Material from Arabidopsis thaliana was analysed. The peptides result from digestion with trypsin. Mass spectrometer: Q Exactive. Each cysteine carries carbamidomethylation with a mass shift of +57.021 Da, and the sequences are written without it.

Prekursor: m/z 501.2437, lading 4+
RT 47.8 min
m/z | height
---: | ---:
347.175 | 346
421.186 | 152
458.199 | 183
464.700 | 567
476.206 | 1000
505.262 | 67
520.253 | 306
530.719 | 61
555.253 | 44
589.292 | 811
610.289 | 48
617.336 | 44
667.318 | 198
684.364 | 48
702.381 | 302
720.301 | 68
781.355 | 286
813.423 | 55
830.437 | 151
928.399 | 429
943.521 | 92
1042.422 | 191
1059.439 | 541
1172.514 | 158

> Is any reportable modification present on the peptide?
Yes, this peptide carries oxidation on M8.

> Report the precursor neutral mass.
The neutral mass is 2000.946 Da, from (m/z − 1.00728) × 4.

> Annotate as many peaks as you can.
y4 (476.21); y5 (589.29); y6 (702.38); y7 (830.44); y8 (943.52); b4 (421.19); b5 (520.25); b6 (667.32); b7 (781.36); b8 (928.40); b8^2 (464.70); b9 (1059.44); b10 (1172.51); y4-H2O (458.20); y6-H2O (684.36); y7-NH3 (813.42); b9-NH3 (1042.42); int. PDVFNM[Oxidation] (720.30)

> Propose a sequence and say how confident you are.
1) AHPDVFNM[Oxidation]MLQILEDGR (prob. 95%)